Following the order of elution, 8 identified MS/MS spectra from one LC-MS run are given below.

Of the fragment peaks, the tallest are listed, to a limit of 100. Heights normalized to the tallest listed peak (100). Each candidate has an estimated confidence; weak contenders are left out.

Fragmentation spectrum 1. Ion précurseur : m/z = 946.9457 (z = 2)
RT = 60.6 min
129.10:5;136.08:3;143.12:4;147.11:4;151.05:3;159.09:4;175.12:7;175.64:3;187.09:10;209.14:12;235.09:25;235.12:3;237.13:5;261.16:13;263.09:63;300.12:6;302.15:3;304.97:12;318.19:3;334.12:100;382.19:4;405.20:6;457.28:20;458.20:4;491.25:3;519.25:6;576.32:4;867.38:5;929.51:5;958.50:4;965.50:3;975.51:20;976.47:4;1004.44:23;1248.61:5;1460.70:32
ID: MMAVPDSWPFHHPVNK, probability 99%
Modifications: none | Calculated mass: 1891.8862 Da | Precursor error: -4.9 ppm | Matched intensity: 72% | Bond coverage: 8 of 15 | From protein: Transcription initiation factor TFIID subunit 1 (Taf1, Q80UV9)
Assigned peaks: y1-H2O+ (129.10) | y1+ (147.11) | Imm-W (159.09) | a2+ (235.09) | HP internal (235.12) | y2+ (261.16) | b2+ (263.09) | PDS internal (300.12) | MAV internal (302.15) | b3+ (334.12) | PFH internal (382.19) | y4+ (457.28) | PFHH internal (519.25) | y8-NH3+ (958.50) | y8+ (975.51) | y10+ (1248.61) | y12+ (1460.70)

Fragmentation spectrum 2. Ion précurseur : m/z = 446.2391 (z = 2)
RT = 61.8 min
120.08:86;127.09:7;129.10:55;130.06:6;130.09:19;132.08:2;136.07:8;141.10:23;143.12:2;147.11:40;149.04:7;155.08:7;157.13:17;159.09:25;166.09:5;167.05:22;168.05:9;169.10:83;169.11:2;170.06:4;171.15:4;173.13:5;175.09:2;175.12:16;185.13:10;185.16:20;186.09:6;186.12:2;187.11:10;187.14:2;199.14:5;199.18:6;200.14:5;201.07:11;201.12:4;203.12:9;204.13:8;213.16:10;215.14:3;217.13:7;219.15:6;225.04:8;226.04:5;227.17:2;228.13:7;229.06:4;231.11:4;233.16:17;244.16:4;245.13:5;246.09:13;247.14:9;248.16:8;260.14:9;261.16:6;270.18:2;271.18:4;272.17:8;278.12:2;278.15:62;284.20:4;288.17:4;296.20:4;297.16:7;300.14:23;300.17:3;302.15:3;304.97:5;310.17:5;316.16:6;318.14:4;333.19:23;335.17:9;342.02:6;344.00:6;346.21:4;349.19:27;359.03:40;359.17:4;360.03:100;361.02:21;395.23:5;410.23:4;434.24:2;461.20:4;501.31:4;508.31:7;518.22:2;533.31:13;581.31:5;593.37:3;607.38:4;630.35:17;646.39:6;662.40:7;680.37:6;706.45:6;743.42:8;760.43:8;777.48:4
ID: MNISLWK, probability 90%
Modifications: none | Calculated mass: 890.4684 Da | Precursor error: -5.3 ppm | Matched intensity: 18% | Bond coverage: 5 of 6 | From protein: Probable JmjC domain-containing histone demethylation protein 2C (Jmjd1c, Q69ZK6)
Assigned peaks: y1-H2O+ (129.10) | y1-NH3+ (130.09) | y1+ (147.11) | Imm-W (159.09) | b2-NH3+ (229.06) | b2+ (246.09) | y2-NH3+ (316.16) | y2+ (333.19) | b3+ (359.17) | y4+ (533.31) | y5+ (646.39) | y6+ (760.43)
Probable second peptide in the scan: VLVFVMGK (2+), giving y2+ (204.13) | b2+ (213.16) | y3+ (335.17) | y4+ (434.24) | y5+ (581.31) | y6+ (680.37)

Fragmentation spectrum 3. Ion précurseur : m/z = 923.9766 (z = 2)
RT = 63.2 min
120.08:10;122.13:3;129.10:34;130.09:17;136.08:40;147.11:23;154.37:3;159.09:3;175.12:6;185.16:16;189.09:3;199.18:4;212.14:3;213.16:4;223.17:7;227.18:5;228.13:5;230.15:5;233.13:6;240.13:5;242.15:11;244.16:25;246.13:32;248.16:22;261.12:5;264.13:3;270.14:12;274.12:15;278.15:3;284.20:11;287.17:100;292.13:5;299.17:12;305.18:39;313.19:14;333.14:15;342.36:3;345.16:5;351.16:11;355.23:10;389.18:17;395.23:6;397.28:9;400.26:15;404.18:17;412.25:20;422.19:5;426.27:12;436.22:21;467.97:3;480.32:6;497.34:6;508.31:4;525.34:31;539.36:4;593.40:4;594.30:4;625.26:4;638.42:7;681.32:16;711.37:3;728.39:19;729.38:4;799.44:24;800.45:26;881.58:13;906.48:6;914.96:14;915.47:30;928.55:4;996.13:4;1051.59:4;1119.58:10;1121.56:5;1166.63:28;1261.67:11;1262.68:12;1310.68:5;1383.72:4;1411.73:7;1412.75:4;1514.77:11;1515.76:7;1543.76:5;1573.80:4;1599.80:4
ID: C(cam)LANLRPLLDSGTMGTK, probability 99%
Modifications: carbamidomethylation on C1 | Calculated mass: 1845.9441 Da | Precursor error: -2.9 ppm | Matched intensity: 48% | Bond coverage: 11 of 16 | From protein: Ubiquitin-like modifier-activating enzyme 6 (Uba6, Q8C7R4)
Assigned peaks: y1-H2O+ (129.10) | y1-NH3+ (130.09) | y1+ (147.11) | LL-CO internal (199.18) | LL internal (227.18) | NL internal (228.13) | y2-H2O+ (230.15) | a2+ (246.13) | y2+ (248.16) | b2+ (274.12) | y3-H2O+ (287.17) | LAN internal (299.17) | y3+ (305.18) | b3+ (345.16) | LANL internal (412.25) | y4+ (436.22) | y6+ (594.30) | y7+ (681.32) | b6-NH3+ (711.37) | b6+ (728.39) | precursor-H2O++ (914.96) | precursor-NH3++ (915.47) | b9+ (1051.59) | y11+ (1119.58) | b10+ (1166.63) | b12+ (1310.68) | b13+ (1411.73) | b15+ (1599.80)

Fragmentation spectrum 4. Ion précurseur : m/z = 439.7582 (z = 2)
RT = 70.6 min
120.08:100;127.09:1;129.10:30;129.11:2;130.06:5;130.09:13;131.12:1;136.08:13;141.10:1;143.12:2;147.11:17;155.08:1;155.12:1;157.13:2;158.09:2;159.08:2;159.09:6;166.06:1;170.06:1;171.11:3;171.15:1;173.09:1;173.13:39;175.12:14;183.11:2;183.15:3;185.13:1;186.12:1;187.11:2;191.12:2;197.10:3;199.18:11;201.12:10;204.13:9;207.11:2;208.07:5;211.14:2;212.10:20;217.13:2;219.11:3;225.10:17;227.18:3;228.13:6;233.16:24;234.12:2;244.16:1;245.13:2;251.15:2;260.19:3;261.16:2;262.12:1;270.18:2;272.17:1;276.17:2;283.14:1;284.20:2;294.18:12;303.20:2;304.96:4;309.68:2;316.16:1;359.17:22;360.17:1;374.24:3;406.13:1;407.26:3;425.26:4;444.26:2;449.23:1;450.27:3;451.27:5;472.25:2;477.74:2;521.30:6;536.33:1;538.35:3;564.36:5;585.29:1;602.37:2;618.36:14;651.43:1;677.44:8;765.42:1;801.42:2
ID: LFPNFLK, probability 98%
Modifications: none | Calculated mass: 877.5062 Da | Precursor error: -4.9 ppm | Matched intensity: 45% | Bond coverage: 6 of 6 | From protein: Speedy protein A (Spdya, Q5IBH7)
Assigned peaks: Imm-F (120.08) | y1-H2O+ (129.10) | y1-NH3+ (130.09) | y1+ (147.11) | a2+ (233.16) | y2+ (260.19) | b2+ (261.16) | y5++ (309.68) | FPN internal (359.17) | y3+ (407.26) | a4+ (444.26) | b4+ (472.25) | y4+ (521.30) | y5+ (618.36) | y6+ (765.42)

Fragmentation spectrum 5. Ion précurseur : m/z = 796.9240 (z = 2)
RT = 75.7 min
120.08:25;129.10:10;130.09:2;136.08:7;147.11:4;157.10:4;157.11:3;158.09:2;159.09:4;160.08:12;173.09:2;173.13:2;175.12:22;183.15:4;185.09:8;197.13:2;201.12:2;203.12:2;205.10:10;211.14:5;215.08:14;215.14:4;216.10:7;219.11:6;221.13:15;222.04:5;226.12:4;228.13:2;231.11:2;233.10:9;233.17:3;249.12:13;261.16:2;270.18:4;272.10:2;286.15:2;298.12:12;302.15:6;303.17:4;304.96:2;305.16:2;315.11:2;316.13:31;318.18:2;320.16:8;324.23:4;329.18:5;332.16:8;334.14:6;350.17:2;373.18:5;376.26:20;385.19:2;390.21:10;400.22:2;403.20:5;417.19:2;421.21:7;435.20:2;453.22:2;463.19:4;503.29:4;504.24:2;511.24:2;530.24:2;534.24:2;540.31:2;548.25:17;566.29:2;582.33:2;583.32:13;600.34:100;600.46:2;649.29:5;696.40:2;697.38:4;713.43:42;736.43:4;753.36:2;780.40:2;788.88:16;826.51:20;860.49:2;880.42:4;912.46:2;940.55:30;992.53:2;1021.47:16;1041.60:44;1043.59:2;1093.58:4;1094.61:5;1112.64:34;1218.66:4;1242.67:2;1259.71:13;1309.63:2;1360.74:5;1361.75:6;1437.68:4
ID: MTTFATNLLPLSQR, probability 99%
Modifications: none | Calculated mass: 1591.8392 Da | Precursor error: -3.6 ppm | Matched intensity: 69% | Bond coverage: 12 of 13 | From protein: Serine/threonine-protein kinase ATR (Atr, Q9JKK8)
Assigned peaks: Imm-F (120.08) | y1-H2O+ (157.11) | y1-NH3+ (158.09) | AT internal (173.09) | LS-CO internal (173.13) | y1+ (175.12) | LP-CO internal (183.15) | LS internal (201.12) | a2+ (205.10) | LP internal (211.14) | b2-H2O+ (215.08) | TN internal (216.10) | FA internal (219.11) | TF-CO internal (221.13) | NL internal (228.13) | TF-H2O internal (231.11) | b2+ (233.10) | TF internal (249.12) | y2-NH3+ (286.15) | TFA-H2O internal (302.15) | y2+ (303.17) | b3-H2O+ (316.13) | TFA internal (320.16) | LLP internal (324.23) | TNL internal (329.18) | b3+ (334.14) | y3-NH3+ (373.18) | y3+ (390.21) | ATNL internal (400.22) | b4-H2O+ (463.19) | y4+ (503.29) | b5-H2O+ (534.24) | y5-H2O+ (582.33) | y5-NH3+ (583.32) | y5+ (600.34) | y6-NH3+ (696.40) | y6+ (713.43) | y7+ (826.51) | b8+ (880.42) | y8+ (940.55) | y9+ (1041.60) | y10+ (1112.64) | y11-NH3+ (1242.67) | y11+ (1259.71) | y12+ (1360.74) | y12+ M+1 (1361.75)
Probable second peptide in the scan: GVLFGVPGAFTPGC(cam)SK (2+), giving y1+ (147.11) | b2+ (157.10) | b3+ (270.18) | y5+ (548.25) | y6+ (649.29) | y10+ (1021.47)

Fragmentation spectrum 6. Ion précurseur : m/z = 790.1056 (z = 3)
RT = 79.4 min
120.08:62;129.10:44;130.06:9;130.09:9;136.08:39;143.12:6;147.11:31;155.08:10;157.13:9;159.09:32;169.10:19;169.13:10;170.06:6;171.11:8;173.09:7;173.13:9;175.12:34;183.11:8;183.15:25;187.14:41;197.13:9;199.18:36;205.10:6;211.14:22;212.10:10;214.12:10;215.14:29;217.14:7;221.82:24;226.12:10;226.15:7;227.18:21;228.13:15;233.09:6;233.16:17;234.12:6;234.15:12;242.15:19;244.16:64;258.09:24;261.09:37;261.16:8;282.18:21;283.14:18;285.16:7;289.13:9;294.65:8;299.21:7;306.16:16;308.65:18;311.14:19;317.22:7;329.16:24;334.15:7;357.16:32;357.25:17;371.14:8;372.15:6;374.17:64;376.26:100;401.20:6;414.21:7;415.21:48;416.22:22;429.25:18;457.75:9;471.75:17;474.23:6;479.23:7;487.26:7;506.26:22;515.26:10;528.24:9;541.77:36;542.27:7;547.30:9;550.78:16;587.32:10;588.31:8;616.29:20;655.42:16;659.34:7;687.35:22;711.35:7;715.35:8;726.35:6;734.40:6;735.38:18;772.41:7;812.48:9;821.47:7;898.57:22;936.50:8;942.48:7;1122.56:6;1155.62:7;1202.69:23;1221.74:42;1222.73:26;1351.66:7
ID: HGNLGHVNISAIQEPLAFILPK, probability 99%
Modifications: none | Calculated mass: 2367.3063 Da | Precursor error: -4.8 ppm | Matched intensity: 30% | Bond coverage: 11 of 21 | From protein: Conserved oligomeric Golgi complex subunit 8 (Cog8, Q9JJA2)
Assigned peaks: Imm-F (120.08) | y1-H2O+ (129.10) | y1-NH3+ (130.09) | y1+ (147.11) | y2-H2O+ (226.15) | y2+ (244.16) | PLA internal (282.18) | GNL internal (285.16) | b6++ (308.65) | y3+ (357.25) | b8++ (415.21) | PLAF internal (429.25) | b9++ (471.75) | b5+ (479.23) | b10-H2O++ (506.26) | b10++ (515.26) | b11-H2O++ (541.77) | b11-NH3++ (542.27) | b11++ (550.78) | b6+ (616.29) | PLAFIL internal (655.42) | b7+ (715.35) | y8+ (898.57) | b9+ (942.48)

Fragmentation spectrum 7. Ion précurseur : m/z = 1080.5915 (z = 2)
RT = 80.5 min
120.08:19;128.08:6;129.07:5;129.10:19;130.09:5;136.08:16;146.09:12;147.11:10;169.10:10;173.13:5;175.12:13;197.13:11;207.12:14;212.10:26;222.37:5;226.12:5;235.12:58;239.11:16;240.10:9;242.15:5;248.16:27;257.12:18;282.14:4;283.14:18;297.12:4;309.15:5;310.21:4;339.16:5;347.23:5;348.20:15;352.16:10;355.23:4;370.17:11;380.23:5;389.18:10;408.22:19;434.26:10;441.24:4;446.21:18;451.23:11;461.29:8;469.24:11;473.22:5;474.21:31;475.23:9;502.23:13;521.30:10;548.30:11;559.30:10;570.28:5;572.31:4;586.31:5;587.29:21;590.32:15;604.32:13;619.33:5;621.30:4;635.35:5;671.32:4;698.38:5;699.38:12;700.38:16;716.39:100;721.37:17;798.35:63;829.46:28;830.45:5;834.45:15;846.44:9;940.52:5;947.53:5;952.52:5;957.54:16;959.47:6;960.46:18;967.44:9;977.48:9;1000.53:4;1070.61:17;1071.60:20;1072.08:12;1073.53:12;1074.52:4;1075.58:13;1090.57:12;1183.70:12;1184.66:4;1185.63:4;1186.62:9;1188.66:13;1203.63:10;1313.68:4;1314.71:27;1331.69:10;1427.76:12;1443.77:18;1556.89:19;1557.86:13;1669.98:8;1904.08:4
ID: QQPHLLEMLIQLPANSVTK, probability 99%
Modifications: none | Calculated mass: 2159.1773 Da | Precursor error: -4.1 ppm | Matched intensity: 64% | Bond coverage: 15 of 18 | From protein: GPI-anchor transamidase component PIGT (Pigt, Q8BXQ2)
Assigned peaks: y1-H2O+ (129.10) | y1-NH3+ (130.09) | y1+ (147.11) | PA internal (169.10) | PH-CO internal (207.12) | QP internal (226.12) | PH internal (235.12) | b2-H2O+ (239.11) | b2-NH3+ (240.10) | IQ internal (242.15) | y2+ (248.16) | b2+ (257.12) | PAN internal (283.14) | y3+ (347.23) | PHL internal (348.20) | LIQ internal (355.23) | PANS internal (370.17) | y4+ (434.26) | PANSV internal (469.24) | b4-H2O+ (473.22) | b4-NH3+ (474.21) | y5+ (548.30) | b5-H2O+ (586.31) | b5-NH3+ (587.29) | PHLLE internal (590.32) | b5+ (604.32) | y6+ (619.33) | y7-H2O+ (698.38) | y7-NH3+ (699.38) | b6-NH3+ (700.38) | y7+ (716.39) | y8+ (829.46) | b7+ (846.44) | y9-NH3+ (940.52) | y17++ (952.52) | y9+ (957.54) | b8-H2O+ (959.47) | b8-NH3+ (960.46) | b8+ (977.48) | y10+ (1070.61) | precursor-H2O++ (1071.60) | precursor-NH3++ (1072.08) | b9-NH3+ (1073.53) | b9+ (1090.57) | y11+ (1183.70) | b10-H2O+ (1185.63) | b10-NH3+ (1186.62) | b10+ (1203.63) | b11-H2O+ (1313.68) | y12+ (1314.71) | b11+ (1331.69) | b12-NH3+ (1427.76) | y13+ (1443.77) | y14+ (1556.89) | y17+ (1904.08)

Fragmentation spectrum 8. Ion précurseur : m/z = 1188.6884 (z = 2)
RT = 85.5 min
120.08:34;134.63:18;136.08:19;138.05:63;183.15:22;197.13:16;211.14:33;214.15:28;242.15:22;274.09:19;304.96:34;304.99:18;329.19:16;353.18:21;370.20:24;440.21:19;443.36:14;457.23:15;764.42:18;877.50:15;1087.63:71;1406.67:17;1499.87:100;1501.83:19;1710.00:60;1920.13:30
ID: QLQSPLPLPTTLPLLSASIASTK, probability 90%
Modifications: none | Calculated mass: 2375.3676 Da | Precursor error: -2.2 ppm | Matched intensity: 63% | Bond coverage: 8 of 22 | From protein: DmX-like protein 2 (Dmxl2, Q8BPN8)
Assigned peaks: PL-CO internal (183.15) | PL internal (211.14) | a2+ (214.15) | b2+ (242.15) | b3-NH3+ (353.18) | b3+ (370.20) | b4-NH3+ (440.21) | b4+ (457.23) | b7+ (764.42) | b8+ (877.50) | y11+ (1087.63) | b14+ (1499.87) | y17+ (1710.00) | y19+ (1920.13)

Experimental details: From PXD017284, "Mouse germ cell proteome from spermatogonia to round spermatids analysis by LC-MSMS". The sample was sourced from Mus musculus. Sample conditions: material: male germ cells; fraction: fraction 5. The protease used was trypsin. How were the spectra acquired? On Q Exactive HF, using HCD.